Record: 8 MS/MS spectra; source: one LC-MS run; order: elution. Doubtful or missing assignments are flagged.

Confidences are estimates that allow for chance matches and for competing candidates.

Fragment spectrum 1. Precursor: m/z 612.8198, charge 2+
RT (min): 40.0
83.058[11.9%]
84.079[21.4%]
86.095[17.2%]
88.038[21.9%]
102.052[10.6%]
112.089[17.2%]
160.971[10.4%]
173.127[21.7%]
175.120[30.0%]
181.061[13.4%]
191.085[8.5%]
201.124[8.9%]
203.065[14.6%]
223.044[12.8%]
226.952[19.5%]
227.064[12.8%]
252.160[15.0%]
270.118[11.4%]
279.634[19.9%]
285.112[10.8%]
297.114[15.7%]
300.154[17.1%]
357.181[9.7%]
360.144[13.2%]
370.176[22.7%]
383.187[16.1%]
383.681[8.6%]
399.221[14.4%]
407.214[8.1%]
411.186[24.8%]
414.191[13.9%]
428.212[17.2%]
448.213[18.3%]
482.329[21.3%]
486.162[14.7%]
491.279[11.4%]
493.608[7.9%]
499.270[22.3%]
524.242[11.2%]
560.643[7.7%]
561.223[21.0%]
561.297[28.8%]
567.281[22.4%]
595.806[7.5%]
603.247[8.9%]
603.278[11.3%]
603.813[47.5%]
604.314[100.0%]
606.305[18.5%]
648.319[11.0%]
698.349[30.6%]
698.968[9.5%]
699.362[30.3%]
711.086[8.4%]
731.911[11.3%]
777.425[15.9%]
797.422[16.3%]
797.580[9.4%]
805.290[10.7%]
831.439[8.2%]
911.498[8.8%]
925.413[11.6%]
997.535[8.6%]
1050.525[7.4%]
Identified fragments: 86.095 (Imm-L/I); 88.038 (Imm-D); 175.120 (y1); 227.064 (b2-NH3); 297.114 (b3-H2O); 300.154 (int. DAL); 399.221 (y7²⁺); 411.186 (b4-NH3); 428.212 (b4); 448.213 (y4); 491.279 (y9²⁺); 561.297 (y5); 603.813 (precursor-H2O²⁺); 604.314 (precursor-NH3²⁺); 698.349 (y6); 777.425 (b7); 797.422 (y7); 831.439 (b8-NH3); 1050.525 (b10)
Proposed peptide: QDALVHLASDR
Conf.: 99%
Cleavages seen: 6 of 10

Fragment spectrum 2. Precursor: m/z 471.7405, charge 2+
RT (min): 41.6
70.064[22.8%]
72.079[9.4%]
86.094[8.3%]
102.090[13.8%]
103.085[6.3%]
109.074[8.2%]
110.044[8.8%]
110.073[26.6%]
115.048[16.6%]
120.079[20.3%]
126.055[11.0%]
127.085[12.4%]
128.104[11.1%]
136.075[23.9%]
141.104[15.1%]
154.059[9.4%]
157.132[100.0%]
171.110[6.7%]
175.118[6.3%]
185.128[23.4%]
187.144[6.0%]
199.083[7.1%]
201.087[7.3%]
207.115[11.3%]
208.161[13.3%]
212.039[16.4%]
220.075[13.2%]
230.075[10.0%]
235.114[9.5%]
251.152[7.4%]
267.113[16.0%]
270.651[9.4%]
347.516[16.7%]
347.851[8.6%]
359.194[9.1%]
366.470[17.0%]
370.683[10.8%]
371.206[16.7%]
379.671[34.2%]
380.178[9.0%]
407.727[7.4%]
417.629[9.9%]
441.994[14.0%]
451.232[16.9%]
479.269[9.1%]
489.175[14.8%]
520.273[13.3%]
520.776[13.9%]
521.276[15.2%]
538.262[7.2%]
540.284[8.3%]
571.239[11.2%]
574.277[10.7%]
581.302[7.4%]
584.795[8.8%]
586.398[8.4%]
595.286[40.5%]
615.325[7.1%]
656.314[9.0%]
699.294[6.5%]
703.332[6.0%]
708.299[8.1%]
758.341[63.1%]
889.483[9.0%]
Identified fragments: 86.094 (Imm-L/I); 120.079 (Imm-F); 136.075 (Imm-Y); 157.132 (a2); 175.118 (y1); 185.128 (b2); 379.671 (y6²⁺); 451.232 (y3); 538.262 (y4); 595.286 (y5); 758.341 (y6)
Proposed peptide: ALYGSFER
Conf.: 98%
Cleavages seen: 5 of 7

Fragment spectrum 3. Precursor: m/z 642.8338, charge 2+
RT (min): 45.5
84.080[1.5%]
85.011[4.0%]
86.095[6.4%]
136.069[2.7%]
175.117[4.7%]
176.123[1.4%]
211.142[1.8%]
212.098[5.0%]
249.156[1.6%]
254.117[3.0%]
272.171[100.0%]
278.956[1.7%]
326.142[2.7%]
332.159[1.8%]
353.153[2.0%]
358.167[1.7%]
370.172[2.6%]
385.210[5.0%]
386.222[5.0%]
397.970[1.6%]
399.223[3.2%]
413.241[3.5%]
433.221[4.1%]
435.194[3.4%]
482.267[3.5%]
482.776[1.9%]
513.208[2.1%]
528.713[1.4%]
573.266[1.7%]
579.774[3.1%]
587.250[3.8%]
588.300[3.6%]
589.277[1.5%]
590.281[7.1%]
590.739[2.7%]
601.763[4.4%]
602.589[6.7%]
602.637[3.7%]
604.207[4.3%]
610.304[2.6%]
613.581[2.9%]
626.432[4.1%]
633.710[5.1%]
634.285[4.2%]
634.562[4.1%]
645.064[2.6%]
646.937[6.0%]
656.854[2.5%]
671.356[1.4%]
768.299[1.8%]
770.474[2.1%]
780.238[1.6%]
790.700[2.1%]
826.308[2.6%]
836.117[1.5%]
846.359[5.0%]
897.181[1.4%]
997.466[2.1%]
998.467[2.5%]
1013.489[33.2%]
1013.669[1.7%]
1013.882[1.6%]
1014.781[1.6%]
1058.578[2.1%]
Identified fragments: 86.095 (Imm-L/I); 175.117 (y1); 176.123 (y1 13C); 272.171 (y2); 370.172 (y3-NH3); 399.223 (int. LDGI); 482.267 (y4-H2O); 997.466 (y9-H2O); 998.467 (y9-H2O 13C); 1013.489 (b9)
Proposed peptide: RLDGIDDIDPR
Conf.: 60%

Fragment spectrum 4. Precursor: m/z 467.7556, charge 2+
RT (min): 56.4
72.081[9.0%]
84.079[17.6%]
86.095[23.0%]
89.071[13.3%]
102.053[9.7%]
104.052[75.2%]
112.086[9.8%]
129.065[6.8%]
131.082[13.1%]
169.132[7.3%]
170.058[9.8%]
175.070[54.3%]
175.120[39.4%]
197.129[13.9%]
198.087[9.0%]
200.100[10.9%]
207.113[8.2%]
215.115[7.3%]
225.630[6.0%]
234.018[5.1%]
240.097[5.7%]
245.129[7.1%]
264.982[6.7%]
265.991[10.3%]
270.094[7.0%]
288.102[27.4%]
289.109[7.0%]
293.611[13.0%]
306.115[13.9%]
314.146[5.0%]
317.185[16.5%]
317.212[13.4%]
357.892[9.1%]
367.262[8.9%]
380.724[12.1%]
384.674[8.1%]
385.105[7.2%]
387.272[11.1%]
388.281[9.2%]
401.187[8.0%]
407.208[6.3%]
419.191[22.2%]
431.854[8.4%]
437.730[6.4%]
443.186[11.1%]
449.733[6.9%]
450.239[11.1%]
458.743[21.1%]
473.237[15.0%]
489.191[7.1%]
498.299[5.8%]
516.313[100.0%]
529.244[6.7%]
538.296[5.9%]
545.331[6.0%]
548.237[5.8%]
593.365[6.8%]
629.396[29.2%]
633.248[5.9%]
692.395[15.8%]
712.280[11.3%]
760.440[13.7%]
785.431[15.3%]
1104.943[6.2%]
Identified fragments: 72.081 (Imm-V); 86.095 (Imm-L/I); 104.052 (Imm-M); 112.086 (Imm-R-NH3); 175.070 (b2); 175.120 (y1); 288.102 (b3-H2O); 306.115 (b3); 380.724 (y6²⁺); 387.272 (y3); 401.187 (b4-H2O); 419.191 (b4); 458.743 (precursor-H2O²⁺); 498.299 (y4-H2O); 516.313 (y4); 548.237 (b5); 629.396 (y5); 760.440 (y6)
Proposed peptide: SSMLEVIR
Conf.: 99%
Cleavages seen: 5 of 7

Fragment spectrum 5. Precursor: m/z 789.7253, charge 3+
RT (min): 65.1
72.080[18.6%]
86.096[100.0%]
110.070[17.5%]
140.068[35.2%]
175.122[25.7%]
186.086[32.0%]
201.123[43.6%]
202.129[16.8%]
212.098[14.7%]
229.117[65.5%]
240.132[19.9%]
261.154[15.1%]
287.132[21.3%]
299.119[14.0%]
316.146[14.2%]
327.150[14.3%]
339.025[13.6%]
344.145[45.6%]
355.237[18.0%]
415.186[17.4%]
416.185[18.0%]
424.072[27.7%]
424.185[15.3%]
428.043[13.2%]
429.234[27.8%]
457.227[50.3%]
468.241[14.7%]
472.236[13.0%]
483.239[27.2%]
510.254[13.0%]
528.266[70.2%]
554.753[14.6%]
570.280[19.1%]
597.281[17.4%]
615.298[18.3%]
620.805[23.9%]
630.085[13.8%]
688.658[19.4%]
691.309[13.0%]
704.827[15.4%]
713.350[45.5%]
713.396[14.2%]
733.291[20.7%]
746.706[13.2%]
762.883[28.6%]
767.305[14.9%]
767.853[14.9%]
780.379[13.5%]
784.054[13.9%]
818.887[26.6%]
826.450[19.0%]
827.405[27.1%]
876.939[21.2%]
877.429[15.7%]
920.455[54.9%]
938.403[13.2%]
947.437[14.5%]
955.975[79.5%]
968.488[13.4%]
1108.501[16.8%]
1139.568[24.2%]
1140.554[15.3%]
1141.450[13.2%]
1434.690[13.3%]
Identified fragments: 72.080 (Imm-V); 86.096 (Imm-L/I); 110.070 (Imm-H); 186.086 (int. GQ); 201.123 (a2); 229.117 (b2); 261.154 (y2); 287.132 (int. GQT); 316.146 (a3); 344.145 (b3); 429.234 (a4); 457.227 (b4); 510.254 (b5-H2O); 528.266 (b5); 570.280 (y10²⁺); 597.281 (b6-H2O); 615.298 (b6); 620.805 (y11²⁺); 704.827 (y13-NH3²⁺); 713.350 (y13²⁺); 762.883 (y14²⁺); 784.054 (precursor-NH3³⁺); 818.887 (y15-NH3²⁺); 826.450 (y7); 827.405 (y15²⁺); 876.939 (y16²⁺); 920.455 (y17²⁺); 955.975 (y18²⁺); 1139.568 (y10)
Proposed peptide: LDDLASVEVGQTPSEVIHSENK
Conf.: 99%
Cleavages seen: 12 of 21

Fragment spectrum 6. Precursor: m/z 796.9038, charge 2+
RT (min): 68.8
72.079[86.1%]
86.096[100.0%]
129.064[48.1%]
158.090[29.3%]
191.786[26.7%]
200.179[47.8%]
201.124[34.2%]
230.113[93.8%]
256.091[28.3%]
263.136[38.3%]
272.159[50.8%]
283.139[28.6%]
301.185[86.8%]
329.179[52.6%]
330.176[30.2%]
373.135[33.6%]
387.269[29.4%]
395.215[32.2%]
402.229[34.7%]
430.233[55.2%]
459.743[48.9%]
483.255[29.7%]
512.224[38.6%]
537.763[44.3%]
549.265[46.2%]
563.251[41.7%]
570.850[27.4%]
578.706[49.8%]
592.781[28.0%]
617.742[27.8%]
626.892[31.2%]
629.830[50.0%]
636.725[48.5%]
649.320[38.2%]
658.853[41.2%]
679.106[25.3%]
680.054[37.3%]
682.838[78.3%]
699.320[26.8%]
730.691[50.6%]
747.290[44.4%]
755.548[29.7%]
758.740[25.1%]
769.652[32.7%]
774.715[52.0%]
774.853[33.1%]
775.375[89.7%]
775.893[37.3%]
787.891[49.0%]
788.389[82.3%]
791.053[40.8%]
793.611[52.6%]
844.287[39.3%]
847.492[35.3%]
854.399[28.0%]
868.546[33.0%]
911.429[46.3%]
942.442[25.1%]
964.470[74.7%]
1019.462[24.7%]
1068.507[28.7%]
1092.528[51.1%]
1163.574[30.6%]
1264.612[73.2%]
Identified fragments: 72.079 (Imm-V); 86.096 (Imm-L/I); 158.090 (y1-NH3); 230.113 (b3); 272.159 (int. AVT); 301.185 (a4); 329.179 (b4); 387.269 (y3); 430.233 (b5); 483.255 (b6-H2O); 537.763 (y9-H2O²⁺); 787.891 (precursor-H2O²⁺); 788.389 (precursor-NH3²⁺); 964.470 (y8); 1092.528 (y9); 1163.574 (y10); 1264.612 (y11)
Proposed peptide: TGAVTAQFDAEDVLR
Conf.: 90%
Cleavages seen: 6 of 14

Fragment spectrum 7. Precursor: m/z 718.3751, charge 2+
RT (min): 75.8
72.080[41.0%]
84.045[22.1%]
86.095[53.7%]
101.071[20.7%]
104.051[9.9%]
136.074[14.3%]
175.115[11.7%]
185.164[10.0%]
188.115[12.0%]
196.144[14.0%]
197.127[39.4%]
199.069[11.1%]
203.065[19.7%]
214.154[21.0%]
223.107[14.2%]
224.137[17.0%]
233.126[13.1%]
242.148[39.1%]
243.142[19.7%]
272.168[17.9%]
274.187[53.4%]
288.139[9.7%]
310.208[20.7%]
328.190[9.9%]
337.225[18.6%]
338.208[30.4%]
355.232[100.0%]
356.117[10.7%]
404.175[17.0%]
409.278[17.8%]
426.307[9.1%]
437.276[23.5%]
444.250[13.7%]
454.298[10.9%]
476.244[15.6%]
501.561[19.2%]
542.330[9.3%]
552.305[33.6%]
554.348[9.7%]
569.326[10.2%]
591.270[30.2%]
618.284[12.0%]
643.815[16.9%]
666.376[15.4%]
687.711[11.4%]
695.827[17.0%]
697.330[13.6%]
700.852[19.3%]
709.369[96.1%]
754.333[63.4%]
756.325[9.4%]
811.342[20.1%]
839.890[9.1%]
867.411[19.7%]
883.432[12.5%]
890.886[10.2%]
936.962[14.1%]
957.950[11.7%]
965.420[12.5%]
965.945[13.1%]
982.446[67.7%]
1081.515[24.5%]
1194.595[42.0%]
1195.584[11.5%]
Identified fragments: 72.080 (Imm-V); 84.045 (Imm-Q-NH3); 86.095 (Imm-L/I); 101.071 (a1); 136.074 (Imm-Y); 175.115 (y1); 203.065 (int. DS); 214.154 (a2); 224.137 (b2-H2O); 242.148 (b2); 274.187 (y2); 337.225 (b3-H2O); 338.208 (b3-NH3); 355.232 (b3); 426.307 (a4); 437.276 (b4-NH3); 454.298 (b4); 476.244 (y4); 552.305 (b5-NH3); 569.326 (b5); 591.270 (y5); 709.369 (precursor-H2O²⁺); 754.333 (y6); 867.411 (y7); 965.420 (y8-NH3); 982.446 (y8); 1081.515 (y9); 1194.595 (y10)
Proposed peptide: QLLVDLYDSDVR
Conf.: 99%
Cleavages seen: 9 of 11

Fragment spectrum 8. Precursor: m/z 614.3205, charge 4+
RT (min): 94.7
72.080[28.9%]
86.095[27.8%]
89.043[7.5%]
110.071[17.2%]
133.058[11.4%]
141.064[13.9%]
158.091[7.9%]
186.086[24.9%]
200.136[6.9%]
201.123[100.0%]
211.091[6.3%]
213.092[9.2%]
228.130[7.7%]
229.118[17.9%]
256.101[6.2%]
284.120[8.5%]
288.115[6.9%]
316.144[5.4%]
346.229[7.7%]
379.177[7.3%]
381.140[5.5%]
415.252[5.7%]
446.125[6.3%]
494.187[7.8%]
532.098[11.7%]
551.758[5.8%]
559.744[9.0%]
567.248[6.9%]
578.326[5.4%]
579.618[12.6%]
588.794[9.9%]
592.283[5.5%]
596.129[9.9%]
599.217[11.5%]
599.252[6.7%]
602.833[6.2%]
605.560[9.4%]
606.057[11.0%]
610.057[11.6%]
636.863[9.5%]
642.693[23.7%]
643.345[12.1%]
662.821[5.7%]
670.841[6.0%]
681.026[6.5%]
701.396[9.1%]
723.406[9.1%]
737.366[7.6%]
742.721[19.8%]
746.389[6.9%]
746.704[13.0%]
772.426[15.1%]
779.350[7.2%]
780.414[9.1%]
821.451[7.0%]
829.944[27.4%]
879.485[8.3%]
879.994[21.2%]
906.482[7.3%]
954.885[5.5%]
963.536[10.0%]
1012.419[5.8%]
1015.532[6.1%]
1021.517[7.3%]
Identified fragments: 72.080 (Imm-V); 86.095 (Imm-L/I); 110.071 (Imm-H); 158.091 (y1-NH3); 186.086 (int. NA); 201.123 (a2); 229.118 (b2); 610.057 (precursor-NH3⁴⁺); 636.863 (y12²⁺); 642.693 (y19³⁺); 681.026 (y20³⁺); 701.396 (y7); 742.721 (y22³⁺); 772.426 (y8); 779.350 (b8-NH3); 780.414 (y15²⁺); 821.451 (y16-NH3²⁺); 829.944 (y16²⁺); 879.485 (y17²⁺); 906.482 (y18-NH3²⁺); 963.536 (y19²⁺)
Proposed peptide: DLNADPAVVDTALHHLAEGGLVAR
Conf.: 90%
Cleavages seen: 9 of 23

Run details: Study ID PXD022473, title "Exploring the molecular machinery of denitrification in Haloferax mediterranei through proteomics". Biological source: Haloferax mediterranei ATCC 33500. The study characterises the membrane proteome of the haloarchaeon Haloferax mediterranei grown anaerobically with nitrate (denitrifying conditions). Membranes were solubilised with Triton X-100 into micelles, which were enriched for denitrification enzymes by two anion-exchange chromatography steps, and the crude extract and eluates were analysed by LC-MS/MS. The peptides come from proteins digested with trypsin. MS2 fragmentation method: CID.